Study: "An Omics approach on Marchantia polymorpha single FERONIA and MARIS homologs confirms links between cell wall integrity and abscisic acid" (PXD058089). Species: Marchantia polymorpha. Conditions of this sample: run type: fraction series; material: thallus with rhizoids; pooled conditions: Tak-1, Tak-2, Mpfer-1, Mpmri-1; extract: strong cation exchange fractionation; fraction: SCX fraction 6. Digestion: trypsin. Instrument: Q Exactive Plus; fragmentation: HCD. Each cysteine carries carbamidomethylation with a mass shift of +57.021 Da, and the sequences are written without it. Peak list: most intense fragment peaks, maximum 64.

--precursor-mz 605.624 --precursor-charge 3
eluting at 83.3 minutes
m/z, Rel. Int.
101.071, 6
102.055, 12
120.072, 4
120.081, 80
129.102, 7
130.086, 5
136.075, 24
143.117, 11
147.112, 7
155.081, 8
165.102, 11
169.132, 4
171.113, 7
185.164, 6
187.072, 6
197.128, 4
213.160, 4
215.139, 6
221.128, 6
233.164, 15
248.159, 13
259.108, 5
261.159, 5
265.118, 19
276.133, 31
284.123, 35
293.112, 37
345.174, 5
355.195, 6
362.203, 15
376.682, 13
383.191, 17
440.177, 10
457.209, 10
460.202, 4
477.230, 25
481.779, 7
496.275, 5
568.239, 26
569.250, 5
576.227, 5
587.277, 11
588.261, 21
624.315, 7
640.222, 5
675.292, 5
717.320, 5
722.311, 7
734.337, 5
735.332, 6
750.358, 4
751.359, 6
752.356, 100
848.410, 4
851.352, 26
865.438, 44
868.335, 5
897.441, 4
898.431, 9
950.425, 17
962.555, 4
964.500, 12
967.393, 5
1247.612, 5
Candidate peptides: {"YEFQPGEVLFQDNTK": "near certain, 99%"}
Monoisotopic mass: 1813.8523 Da | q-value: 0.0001 | Neutral mass: 1813.850 Da | Order not fixed by the main ion series: Y1-E2, P5-G6, F10-Q11
Annotation:
m/z 752.356: y6
m/z 120.081: Imm-F
m/z 865.438: y7
m/z 293.112: b2
m/z 284.123: PGE internal
m/z 276.133: FQ internal
m/z 568.239: b4
m/z 851.352: b7
m/z 477.230: y4
m/z 136.075: Imm-Y
m/z 588.261: y5-NH3
m/z 265.118: a2
m/z 383.191: PGEV internal
m/z 950.425: b8
m/z 362.203: y3
m/z 233.164: LF-CO internal
m/z 376.682: y6^2+
m/z 248.159: y2
m/z 102.055: Imm-E
m/z 964.500: y8
m/z 587.277: y5-H2O
m/z 440.177: b3
m/z 155.081: PG internal
m/z 129.102: y1-H2O
m/z 147.112: y1
m/z 624.315: y11^2+
m/z 722.311: b6
m/z 185.164: VL-CO internal
m/z 101.071: Imm-Q
m/z 735.332: y6-NH3
m/z 187.072: GE internal
m/z 1247.612: y11
m/z 130.086: y1-NH3
m/z 345.174: y3-NH3
m/z 734.337: y6-H2O
m/z 496.275: PGEVL internal
m/z 261.159: LF internal
m/z 213.160: VL internal
m/z 848.410: y7-NH3
m/z 460.202: y4-NH3